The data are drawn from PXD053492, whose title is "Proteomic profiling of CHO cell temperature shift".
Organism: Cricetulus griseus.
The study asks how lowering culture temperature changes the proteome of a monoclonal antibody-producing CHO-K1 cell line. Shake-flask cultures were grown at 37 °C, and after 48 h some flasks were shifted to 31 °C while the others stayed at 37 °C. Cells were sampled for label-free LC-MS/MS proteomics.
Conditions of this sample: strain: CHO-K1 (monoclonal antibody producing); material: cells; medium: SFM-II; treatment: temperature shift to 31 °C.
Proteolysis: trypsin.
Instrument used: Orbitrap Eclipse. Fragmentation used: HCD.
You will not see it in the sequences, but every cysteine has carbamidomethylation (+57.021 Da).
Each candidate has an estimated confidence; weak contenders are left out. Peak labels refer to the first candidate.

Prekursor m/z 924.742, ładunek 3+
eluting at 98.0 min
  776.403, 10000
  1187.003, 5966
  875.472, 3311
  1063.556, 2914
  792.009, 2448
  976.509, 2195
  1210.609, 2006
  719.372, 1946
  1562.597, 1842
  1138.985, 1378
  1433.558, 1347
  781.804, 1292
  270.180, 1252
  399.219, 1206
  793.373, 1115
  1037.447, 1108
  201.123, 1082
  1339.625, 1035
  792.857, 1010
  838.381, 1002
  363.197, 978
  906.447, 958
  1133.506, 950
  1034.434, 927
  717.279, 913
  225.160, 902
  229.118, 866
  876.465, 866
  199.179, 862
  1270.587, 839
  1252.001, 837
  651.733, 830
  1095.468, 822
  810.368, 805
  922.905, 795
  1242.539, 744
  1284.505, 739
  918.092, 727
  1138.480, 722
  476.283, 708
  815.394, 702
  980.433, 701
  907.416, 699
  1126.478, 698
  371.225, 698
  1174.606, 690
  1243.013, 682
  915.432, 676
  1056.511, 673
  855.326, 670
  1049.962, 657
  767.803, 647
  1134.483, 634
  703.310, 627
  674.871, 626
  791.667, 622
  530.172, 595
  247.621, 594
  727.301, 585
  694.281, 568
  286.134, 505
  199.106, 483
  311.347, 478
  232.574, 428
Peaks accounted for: 201.123 [internal SL] | 363.197 [y3] | 476.283 [y4] | 651.733 [b12-H2O 2+] | 717.279 [b13 2+] | 719.372 [y6] | 776.403 [y7] | 781.804 [b14 2+] | 855.326 [b15 2+] | 875.472 [y8] | 976.509 [y9] | 1063.556 [y10] | 1210.609 [y11] | 1433.558 [b13] | 1562.597 [b14]
ID: ESGYCTGHEPDSLEFSTVGGWISTR, 0.90
Mods: only the fixed ones
Elemental formula: C119H174N32O43S
Calculated mass: 2771.2133 Da
Share of listed intensity explained: 42%
Bonds covered: 9 of 24
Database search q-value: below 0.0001
Stretches of unproven order: E1-L13, G20-W21, S23-R25